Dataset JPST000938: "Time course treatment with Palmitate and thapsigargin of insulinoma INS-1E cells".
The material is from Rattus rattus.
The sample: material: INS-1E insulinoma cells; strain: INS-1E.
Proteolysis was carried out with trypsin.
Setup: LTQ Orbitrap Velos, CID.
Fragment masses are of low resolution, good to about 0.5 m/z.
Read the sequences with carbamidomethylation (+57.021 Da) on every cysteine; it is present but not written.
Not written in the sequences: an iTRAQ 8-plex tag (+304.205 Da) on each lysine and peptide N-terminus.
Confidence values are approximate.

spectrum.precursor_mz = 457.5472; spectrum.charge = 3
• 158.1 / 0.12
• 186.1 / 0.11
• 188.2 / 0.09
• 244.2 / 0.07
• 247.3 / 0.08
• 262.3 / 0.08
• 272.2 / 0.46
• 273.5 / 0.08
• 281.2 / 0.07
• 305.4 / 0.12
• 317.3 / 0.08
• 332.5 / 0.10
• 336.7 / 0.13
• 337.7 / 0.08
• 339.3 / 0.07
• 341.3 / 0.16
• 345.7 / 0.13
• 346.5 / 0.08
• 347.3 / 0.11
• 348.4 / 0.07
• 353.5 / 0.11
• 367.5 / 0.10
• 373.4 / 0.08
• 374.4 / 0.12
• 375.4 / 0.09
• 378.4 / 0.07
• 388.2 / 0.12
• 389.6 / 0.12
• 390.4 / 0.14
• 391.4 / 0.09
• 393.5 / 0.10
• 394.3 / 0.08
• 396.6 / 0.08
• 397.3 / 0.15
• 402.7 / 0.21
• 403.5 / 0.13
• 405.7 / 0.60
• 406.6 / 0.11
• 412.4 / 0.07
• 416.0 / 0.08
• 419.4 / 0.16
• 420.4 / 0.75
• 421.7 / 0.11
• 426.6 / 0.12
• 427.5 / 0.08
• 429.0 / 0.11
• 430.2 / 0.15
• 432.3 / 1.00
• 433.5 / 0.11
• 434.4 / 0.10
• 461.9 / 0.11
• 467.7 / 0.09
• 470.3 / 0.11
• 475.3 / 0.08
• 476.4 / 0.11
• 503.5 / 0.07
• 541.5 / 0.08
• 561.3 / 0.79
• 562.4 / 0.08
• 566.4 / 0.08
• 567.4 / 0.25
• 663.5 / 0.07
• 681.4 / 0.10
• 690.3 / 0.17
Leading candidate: DFNEECPR
Chance of being right: 0.99
Other possibilities: -
Molecular formula: C50[13C]7H87N16[15N]O20S | Calculated monoisotopic mass: 1369.6239 Da | Error: -3.0 ppm | Matched intensity: 52% | Precursor neutral mass: 1369.620 Da | Order not fixed by the main ion series: P7-R8
What each peak is: 272.2 y2 | 432.3 y3 | 561.3 y4 | 281.2 y4^2+ | 690.3 y5 | 345.7 y5^2+ | 402.7 y6^2+ | 476.4 y7^2+ | 420.4 b1 | 567.4 b2 | 681.4 b3 | 405.7 b4^2+ | 470.3 b5^2+ | 158.1 y1-NH3 | 663.5 b3-H2O | 433.5 y3 M+1 | 562.4 y4 M+1